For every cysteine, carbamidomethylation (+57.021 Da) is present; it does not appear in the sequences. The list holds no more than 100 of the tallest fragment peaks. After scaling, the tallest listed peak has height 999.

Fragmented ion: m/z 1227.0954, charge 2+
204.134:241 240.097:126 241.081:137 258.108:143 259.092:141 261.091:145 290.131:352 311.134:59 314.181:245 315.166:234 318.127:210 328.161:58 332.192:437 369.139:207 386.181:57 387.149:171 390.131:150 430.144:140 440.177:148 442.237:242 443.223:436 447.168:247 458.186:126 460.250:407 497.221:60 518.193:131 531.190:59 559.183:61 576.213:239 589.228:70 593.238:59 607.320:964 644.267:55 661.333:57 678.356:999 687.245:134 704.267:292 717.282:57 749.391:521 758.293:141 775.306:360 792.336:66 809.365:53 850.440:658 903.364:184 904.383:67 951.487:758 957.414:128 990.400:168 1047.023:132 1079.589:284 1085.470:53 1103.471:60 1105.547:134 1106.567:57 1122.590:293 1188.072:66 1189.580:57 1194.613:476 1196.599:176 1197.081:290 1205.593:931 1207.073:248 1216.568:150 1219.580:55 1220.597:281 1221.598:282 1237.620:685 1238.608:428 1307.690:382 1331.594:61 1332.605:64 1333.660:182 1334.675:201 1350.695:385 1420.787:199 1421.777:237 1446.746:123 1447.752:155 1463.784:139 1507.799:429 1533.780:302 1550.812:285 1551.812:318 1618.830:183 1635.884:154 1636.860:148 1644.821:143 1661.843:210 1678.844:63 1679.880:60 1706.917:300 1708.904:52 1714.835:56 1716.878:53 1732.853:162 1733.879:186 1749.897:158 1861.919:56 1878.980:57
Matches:
  WMEEQAQSLIDK[Carbamyl]TTAAFQQGK	99%
PTMs: carbamylation on K12 | Elemental formula: C106H165N29O36S | Theoretical neutral mass: 2452.1693 Da | From protein: U1 small nuclear ribonucleoprotein C (SNRPC, P09234) | Residues whose order the peaks leave open: W1-M2, G20-K21
Peak annotations: y2 at 204.134, internal-EQ-H2O at 240.097, internal-EE-H2O at 241.081, internal-EQ at 258.108, internal-EE at 259.092, internal-ME at 261.091, a2 at 290.131, y3-H2O at 314.181, y3-NH3 at 315.166, b2 at 318.127, internal-QAQ at 328.161, y3 at 332.192, internal-EEQ-H2O at 369.139, internal-EEQ at 387.149, internal-MEE at 390.131, y4-H2O at 442.237, y4-NH3 at 443.223, b3 at 447.168, internal-EEQA at 458.186, y4 at 460.250, internal-MEEQ at 518.193, b4 at 576.213, y5 at 607.320, y6-NH3 at 661.333, y6 at 678.356, b5-NH3 at 687.245, b5 at 704.267, y7 at 749.391, b6 at 775.306, y8 at 850.440, b7 at 903.364, y9 at 951.487, b8 at 990.400, b9-H2O at 1085.470, b9 at 1103.471, y10 at 1122.590, b10 at 1216.568, y11-NH3 at 1220.597, y11-NH3 isotope at 1221.598, y11 at 1237.620, b11 at 1331.594, b11 isotope at 1332.605, y12-NH3 at 1333.660, y12-NH3 isotope at 1334.675, y12 at 1350.695, y13-NH3 at 1446.746, y13-NH3 isotope at 1447.752, y13 at 1463.784, y14-NH3 at 1533.780, y14 at 1550.812, y14 isotope at 1551.812, y15-NH3 at 1661.843, y16 at 1749.897

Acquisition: Taxonomy: Homo sapiens. Experimental condition: strain: LoVo. The enzyme used for digestion was trypsin. Precursors were fragmented using HCD.